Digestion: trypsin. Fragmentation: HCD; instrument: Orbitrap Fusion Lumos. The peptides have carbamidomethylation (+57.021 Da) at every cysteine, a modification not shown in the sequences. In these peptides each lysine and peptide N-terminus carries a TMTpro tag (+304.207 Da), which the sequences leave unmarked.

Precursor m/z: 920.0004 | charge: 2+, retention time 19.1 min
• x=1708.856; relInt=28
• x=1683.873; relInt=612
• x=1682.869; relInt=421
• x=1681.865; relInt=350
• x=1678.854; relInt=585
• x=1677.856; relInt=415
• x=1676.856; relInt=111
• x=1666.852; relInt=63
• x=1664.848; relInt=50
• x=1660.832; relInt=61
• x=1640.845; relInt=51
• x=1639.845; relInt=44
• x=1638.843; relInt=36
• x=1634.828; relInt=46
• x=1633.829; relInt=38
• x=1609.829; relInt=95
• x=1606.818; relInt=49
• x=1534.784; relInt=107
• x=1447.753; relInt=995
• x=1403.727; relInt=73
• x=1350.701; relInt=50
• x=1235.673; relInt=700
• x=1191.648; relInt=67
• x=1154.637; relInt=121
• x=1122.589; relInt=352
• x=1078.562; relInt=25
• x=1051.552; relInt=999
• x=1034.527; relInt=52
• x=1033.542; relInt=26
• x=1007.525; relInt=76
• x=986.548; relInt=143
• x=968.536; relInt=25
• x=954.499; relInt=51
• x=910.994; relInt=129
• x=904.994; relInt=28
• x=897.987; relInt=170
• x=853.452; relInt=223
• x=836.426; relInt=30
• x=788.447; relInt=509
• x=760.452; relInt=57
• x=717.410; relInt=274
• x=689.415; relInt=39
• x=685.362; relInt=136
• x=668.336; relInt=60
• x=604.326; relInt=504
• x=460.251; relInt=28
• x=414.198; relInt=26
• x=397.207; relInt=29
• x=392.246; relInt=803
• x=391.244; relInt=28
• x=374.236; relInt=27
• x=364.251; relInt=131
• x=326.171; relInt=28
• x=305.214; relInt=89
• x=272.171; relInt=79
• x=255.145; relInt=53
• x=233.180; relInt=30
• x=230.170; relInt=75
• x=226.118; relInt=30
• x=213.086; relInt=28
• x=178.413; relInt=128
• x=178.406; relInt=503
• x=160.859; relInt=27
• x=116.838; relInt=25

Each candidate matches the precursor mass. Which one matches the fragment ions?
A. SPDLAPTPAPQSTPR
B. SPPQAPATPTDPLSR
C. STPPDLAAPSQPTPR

A
Matched b and y ions: 16 for A, 4 for B and 8 for C.

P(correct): 99%
Peak annotations:
internal PD	213.086
internal PQ	226.118
y2-NH3	255.145
y2	272.171
intact tag	305.214
internal PDL	326.171
a1	364.251
b1	392.246
internal PDLA	397.207
internal PQST	414.198
y4	460.251
b3	604.326
y6-NH3	668.336
y6	685.362
a4	689.415
b4	717.410
a5	760.452
b5	788.447
y8-NH3	836.426
y8	853.452
precursor-H2O^2	910.994
y9	954.499
b7-H2O	968.536
b7	986.548
y10-H2O	1033.542
y10-NH3	1034.527
y10	1051.552
y11	1122.589
b9	1154.637
y12	1235.673
y13	1350.701
y14	1447.753